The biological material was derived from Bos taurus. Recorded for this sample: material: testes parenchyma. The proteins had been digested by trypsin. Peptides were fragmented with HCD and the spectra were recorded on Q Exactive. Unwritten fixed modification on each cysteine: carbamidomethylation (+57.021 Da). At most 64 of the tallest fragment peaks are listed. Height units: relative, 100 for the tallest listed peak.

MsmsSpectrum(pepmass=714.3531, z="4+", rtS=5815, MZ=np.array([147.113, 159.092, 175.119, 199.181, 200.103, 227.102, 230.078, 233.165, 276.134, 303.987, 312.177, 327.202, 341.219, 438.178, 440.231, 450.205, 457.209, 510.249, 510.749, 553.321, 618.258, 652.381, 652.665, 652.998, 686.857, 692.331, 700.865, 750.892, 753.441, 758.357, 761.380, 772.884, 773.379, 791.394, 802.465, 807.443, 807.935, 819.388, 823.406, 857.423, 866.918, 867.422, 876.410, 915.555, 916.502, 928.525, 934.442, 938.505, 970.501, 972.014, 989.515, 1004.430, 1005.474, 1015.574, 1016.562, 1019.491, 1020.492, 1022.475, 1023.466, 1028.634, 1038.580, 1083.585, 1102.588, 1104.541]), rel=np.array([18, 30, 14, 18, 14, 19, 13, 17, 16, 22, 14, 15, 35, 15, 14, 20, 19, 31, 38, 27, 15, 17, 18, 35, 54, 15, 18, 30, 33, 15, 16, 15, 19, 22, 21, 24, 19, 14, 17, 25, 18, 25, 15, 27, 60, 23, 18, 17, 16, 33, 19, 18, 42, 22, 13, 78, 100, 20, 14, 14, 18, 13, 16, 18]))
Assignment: EGWTVLHEAVSTGDPEMVYTVLQHR
ID confidence: 0.99
Molecular formula: C126H192N34O40S; Monoisotopic mass: 2853.3756 Da; Mass error: +2.7 ppm; Intensity explained: 35%; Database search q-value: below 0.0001; Protein: Ankyrin repeat domain 13A (ANKRD13A, F1N545); Measured neutral mass: 2853.383 Da
Marked peaks:
175.119,y1 +R
312.177,y2 +H
440.231,y3 +Q
553.321,y4 +L
652.381,y5 +V
753.441,y6 +T
916.502,y7 +Y
1015.574,y8 +V
686.857,y11(2+) +PEM
772.884,y13(2+) +GD
866.918,y15(2+) +ST
761.380,y20(3+)
823.406,b7
934.442,b8-H2O
1005.474,b9-H2O
1104.541,b10-H2O
341.219,int VLQ
457.209,int PEMV
159.092,immonium W
773.379,y13(2+) M+1
867.422,y15(2+) M+1